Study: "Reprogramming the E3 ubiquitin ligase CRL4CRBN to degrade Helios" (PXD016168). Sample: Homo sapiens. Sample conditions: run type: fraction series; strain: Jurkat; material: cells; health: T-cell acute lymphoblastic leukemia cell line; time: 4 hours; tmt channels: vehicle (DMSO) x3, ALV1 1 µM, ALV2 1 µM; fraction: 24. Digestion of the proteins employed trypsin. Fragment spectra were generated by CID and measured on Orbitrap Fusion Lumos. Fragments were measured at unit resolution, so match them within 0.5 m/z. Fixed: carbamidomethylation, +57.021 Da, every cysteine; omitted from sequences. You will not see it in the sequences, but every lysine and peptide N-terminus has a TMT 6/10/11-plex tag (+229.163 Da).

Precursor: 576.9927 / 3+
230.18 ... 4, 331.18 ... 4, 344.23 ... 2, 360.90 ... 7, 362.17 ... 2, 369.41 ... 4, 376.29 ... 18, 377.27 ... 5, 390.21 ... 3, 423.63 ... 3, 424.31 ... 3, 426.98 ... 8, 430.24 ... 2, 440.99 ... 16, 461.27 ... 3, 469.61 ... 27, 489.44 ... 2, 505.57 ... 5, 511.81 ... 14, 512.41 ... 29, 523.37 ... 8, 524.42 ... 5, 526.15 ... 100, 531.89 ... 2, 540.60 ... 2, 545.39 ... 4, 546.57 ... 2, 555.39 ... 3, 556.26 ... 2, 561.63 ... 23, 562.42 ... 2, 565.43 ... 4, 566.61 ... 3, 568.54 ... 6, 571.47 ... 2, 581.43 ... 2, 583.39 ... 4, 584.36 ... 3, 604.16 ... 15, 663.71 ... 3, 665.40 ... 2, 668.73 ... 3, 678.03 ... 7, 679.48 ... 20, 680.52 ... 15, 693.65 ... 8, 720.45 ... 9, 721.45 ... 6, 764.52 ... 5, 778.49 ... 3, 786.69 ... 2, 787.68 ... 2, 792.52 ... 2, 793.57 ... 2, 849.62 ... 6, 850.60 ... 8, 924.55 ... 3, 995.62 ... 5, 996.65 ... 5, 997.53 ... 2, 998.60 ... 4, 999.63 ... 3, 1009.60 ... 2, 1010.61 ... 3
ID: NPAAHCGLVGFK
Match confidence: 99%
Elemental formula: C72[13C]8H127N19[15N]2O19S; Calculated monoisotopic mass: 1727.9547 Da; Bonds covered: 9 of 11; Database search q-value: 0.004; Taxon: Homo sapiens; Observed mass: 1727.956 Da
Fragment ions: 344.23: b1 | 376.29: y1 | 377.27: y1 isotope | 424.31: b2-NH3 | 440.99: b6 2+ | 469.61: b7 2+ | 512.41: b3 | 523.37: y2 | 526.15: b8 2+ | 583.39: b4 | 604.16: b10 2+ | 679.48: y4 | 720.45: b5 | 792.52: y5 | 849.62: y6 | 1009.60: y7